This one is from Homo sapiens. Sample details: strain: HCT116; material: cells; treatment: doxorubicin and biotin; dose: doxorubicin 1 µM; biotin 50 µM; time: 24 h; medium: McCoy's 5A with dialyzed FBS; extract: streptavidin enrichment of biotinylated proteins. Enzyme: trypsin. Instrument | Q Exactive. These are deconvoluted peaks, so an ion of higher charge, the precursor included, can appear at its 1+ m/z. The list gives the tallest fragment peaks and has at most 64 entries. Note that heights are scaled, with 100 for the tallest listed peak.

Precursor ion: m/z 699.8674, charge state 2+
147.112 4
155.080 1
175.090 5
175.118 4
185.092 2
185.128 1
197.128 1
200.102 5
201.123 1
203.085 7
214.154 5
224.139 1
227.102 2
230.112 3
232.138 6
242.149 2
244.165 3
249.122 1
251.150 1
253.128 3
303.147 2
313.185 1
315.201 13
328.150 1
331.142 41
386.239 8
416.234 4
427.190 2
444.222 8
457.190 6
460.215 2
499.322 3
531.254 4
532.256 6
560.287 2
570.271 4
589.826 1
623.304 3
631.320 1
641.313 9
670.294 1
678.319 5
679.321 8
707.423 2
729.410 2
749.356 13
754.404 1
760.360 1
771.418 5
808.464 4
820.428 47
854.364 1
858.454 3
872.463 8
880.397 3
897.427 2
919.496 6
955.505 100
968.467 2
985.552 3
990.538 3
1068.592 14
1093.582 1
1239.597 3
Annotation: {"y1": 147.11, "a2": 175.09, "int IA": 185.13, "int AQ": 200.10, "y2-NH3": 201.12, "b2": 203.09, "int QL-CO": 214.15, "int PE": 227.10, "int QL": 242.15, "a3": 303.15, "int AQL": 313.19, "y3": 315.20, "int PET": 328.15, "b3": 331.14, "y4": 386.24, "a4": 416.23, "b4": 444.22, "int PETE": 457.19, "y5": 499.32, "int PETEI": 570.27, "y11-H2O²⁺": 589.83, "int PETEIA": 641.31, "y7": 729.41, "y8": 858.45, "y9": 955.51, "y10": 1068.59}
Best candidate: MAQLPETEIAPAK - 99%
Elemental formula: C61H103N15O20S
Calculated monoisotopic mass: 1397.7225 Da
Precursor mass error: -1.6 ppm
Explained intensity: 60%
Backbone bonds with an ion: 9 of 12
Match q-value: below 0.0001
Organism: Homo sapiens
Cleavage: one end was not made by the enzyme
Residues whose order the peaks leave open: M1-A2, T7-E8, P11-A12